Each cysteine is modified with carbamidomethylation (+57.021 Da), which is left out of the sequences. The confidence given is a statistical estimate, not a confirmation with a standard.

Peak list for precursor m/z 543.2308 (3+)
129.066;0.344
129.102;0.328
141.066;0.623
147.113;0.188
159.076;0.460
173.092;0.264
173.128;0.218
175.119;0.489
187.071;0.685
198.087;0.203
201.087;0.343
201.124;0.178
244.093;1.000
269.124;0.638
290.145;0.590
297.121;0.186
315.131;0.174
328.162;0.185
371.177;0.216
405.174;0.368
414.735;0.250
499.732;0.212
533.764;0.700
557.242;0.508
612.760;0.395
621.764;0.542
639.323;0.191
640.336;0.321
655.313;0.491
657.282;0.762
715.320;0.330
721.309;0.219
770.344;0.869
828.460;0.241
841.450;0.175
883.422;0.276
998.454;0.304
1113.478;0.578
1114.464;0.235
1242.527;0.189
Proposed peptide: ADGAAEDDLDIHDDR, very high
PTMs: none
Monoisotopic mass: 1626.6758 Da
Precursor error: -3.2 ppm
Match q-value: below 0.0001
Neutral mass: 1626.671 Da
Order not shown by the fragments: A1-D2, I11-H12
Ions assigned:
244.093 b3
770.344 y6
657.282 y11²⁺
187.071 b2
290.145 y2
1113.478 y9
621.764 y10²⁺
557.242 y9²⁺
655.313 y5
175.119 y1
159.076 a2
612.760 y10-H2O²⁺
405.174 y3
129.066 int. GA
201.087 int. AE
998.454 y8
883.422 y7
173.092 int. AE-CO
721.309 y13²⁺
499.732 y8²⁺
1242.527 y10
297.121 b4-H2O
328.162 y5²⁺
315.131 b4

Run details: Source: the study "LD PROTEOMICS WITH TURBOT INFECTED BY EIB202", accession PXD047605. Material from Scophthalmus maximus was analysed. Experimental condition: material: liver lipid droplets; time: 48 hours post-injection; treatment: PBS injection (control). The protease here was trypsin. Mass spectrometer: Q Exactive HF. Fragmentation method: HCD.